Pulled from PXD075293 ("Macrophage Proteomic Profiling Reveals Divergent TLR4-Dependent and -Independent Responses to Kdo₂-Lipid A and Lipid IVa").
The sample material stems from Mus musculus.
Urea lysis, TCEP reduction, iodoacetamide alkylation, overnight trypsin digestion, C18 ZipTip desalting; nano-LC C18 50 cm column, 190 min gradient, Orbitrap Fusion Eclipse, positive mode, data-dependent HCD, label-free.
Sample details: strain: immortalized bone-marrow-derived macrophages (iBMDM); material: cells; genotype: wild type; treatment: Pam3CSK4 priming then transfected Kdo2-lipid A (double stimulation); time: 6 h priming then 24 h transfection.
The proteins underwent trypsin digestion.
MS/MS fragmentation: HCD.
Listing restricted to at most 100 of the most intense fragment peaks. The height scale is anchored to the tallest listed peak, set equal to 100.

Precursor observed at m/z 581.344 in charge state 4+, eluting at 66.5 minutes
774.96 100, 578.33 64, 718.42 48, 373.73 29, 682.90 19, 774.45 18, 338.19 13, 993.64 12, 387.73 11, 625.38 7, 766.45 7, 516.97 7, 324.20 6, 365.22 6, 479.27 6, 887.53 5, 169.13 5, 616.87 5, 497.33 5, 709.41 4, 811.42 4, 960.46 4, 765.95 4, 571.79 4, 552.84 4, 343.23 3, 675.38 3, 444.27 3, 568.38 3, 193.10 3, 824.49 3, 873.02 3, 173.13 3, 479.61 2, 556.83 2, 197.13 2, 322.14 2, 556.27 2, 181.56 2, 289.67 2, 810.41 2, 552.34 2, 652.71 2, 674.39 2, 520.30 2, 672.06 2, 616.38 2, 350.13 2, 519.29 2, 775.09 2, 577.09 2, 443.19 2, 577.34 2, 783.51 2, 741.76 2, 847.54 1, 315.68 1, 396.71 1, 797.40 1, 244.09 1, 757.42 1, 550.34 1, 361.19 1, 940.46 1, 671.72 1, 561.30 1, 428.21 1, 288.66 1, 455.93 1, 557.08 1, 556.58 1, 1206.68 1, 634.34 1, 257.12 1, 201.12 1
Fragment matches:
| m/z | ion |
|---|---|
| 343.23 | y3 +PVK |
| 568.38 | y5 +PK |
| 783.51 | y7 +SK |
| 993.64 | y9 +PL |
| 497.33 | y9^2+ |
| 625.38 | y11^2+ +QQ |
| 682.90 | y12^2+ +D |
| 718.42 | y13^2+ +A |
| 774.96 | y14^2+ +L |
| 516.97 | y14^3+ |
| 824.49 | y15^2+ +V |
| 873.02 | y16^2+ +P |
| 652.71 | y18^3+ +PN |
| 671.72 | y19^3+ +G |
| 709.41 | y20^3+ +I |
| 741.76 | y21^3+ +P |
| 556.58 | y21^4+ |
| 197.13 | b2 +VP |
| 578.33 | b6 |
| 675.38 | b7 +P |
| 774.45 | b8 +V |
| 887.53 | b9 +L |
| 552.84 | y10-NH3^2+ |
| 616.38 | y11-H2O^2+ |
| 616.87 | y11-NH3^2+ |
| 674.39 | y12-NH3^2+ |
| 765.95 | y14-H2O^2+ |
| 766.45 | y14-NH3^2+ |
| 561.30 | b6-NH3 |
| 757.42 | b8-NH3 |
| 169.13 | a2 |
| 577.09 | precursor-NH3^4+ |
| 173.13 | int(LS-CO) |
| 201.12 | int(LS) |
| 244.09 | int(DQ) |
| 257.12 | int(QQ) |
| 365.22 | int(PIGP) |
| 428.21 | int(LADQ) |
| 443.19 | int(ADQQ) |
| 556.83 | y21^4+ isotope |
| 557.08 | y21^4+ 2nd isotope |
| 577.34 | precursor-NH3^4+ isotope |
| 672.06 | y19^3+ isotope |
Candidate: VPIGPNPVLADQQPLSKPKPVK (secure)
Elemental formula: C107H180N28O29 | Theoretical neutral mass: 2321.3471 Da | Share of listed intensity explained: 76% | Cleavages seen: 14 of 21 | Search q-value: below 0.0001 | Source protein: Env polypeptide (Q61975) | Position in protein: 73-94 | Species: Mus musculus | Precursor neutral mass: 2321.347 Da | Order taken from the database: P5-N6, P14-L15, S16-K17, P18-K19, P20-K22